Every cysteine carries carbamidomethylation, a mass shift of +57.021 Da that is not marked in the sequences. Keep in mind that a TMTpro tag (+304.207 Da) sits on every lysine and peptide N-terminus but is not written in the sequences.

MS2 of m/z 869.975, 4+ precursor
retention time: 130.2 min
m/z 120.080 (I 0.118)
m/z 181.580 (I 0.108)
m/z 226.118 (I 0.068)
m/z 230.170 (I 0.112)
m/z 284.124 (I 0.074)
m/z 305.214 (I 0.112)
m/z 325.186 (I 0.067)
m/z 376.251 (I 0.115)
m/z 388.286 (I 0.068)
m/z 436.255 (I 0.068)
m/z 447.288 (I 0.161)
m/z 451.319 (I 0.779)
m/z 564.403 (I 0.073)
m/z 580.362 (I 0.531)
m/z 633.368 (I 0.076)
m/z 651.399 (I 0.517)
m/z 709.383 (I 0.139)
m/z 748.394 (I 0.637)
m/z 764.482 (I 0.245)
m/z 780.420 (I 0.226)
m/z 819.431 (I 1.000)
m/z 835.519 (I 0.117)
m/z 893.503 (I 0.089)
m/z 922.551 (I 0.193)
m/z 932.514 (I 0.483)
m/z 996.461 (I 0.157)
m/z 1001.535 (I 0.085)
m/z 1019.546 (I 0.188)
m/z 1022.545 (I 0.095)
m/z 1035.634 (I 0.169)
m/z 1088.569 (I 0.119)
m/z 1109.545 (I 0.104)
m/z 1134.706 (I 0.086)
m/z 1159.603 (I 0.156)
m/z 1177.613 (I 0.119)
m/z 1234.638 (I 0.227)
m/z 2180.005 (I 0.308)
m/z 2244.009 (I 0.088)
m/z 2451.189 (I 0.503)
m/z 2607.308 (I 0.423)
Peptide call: AAWDALSSAGPGAEGSTGPELLVLSALAEK (0.99)
PTMs: only the fixed ones; Chemical formula: C142[13C]14H252N34[15N]4O50; Share of listed intensity explained: 69%; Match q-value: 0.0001; Protein's organism: Mus musculus; Neutral mass: 3475.871 Da
Peaks accounted for:
mz,ion
226.118,internal AGP
284.124,internal GPE
305.214,tag ion
376.251,b1
447.288,b2
451.319,y1
580.362,y2
633.368,b3
651.399,y3
748.394,b4
764.482,y4
819.431,b5
835.519,y5
922.551,y6
932.514,b6
1001.535,b7-H2O
1019.546,b7
1035.634,y7
1088.569,b8-H2O
1134.706,y8
1159.603,b9-H2O
1177.613,b9
1234.638,b10

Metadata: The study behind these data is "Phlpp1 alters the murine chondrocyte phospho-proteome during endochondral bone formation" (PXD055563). Taxon: Mus musculus. Conditions of this sample: material: chondrocytes; extract: total protein (unenriched); fraction: 08. Digestion was done with trypsin. Which instrument? Orbitrap Fusion Lumos.